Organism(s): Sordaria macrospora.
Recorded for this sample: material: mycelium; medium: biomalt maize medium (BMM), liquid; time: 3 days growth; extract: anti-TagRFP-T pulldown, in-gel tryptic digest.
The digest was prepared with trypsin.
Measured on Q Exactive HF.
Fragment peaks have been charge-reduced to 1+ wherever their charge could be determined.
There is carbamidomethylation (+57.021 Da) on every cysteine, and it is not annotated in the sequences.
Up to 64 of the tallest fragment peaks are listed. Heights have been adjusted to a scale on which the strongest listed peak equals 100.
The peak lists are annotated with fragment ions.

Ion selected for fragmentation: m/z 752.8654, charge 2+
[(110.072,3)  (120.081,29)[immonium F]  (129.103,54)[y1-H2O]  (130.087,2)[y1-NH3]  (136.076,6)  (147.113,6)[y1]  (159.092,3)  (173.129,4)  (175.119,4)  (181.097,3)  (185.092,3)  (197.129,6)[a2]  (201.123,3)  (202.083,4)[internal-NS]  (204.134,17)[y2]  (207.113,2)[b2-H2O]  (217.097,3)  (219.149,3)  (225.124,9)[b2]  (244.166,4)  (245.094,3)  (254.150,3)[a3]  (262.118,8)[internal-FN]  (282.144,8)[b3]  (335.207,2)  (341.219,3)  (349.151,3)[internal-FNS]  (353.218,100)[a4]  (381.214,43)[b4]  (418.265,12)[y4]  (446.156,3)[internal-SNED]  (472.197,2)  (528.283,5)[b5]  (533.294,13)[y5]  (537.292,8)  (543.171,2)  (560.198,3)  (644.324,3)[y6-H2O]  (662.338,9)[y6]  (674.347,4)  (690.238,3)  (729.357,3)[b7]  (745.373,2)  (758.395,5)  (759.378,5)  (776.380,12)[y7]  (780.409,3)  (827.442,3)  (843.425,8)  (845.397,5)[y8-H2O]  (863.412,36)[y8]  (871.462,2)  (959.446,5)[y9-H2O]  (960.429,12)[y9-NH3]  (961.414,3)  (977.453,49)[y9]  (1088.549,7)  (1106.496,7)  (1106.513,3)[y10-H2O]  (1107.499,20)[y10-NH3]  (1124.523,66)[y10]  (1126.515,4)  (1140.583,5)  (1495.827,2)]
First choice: [Gln->pyro-Glu]-QIGVFNSNEDLTGK
Certainty: confident, 99%
Modifications: cyclisation to pyroglutamate on the N-terminus
Formula: C65H101N17O24
Precursor mass error: -2.8 ppm
Cleavages seen: 11 of 13
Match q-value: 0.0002
Species: Sordaria macrospora
Residues whose order the peaks leave open: Q1-I2, L11-T12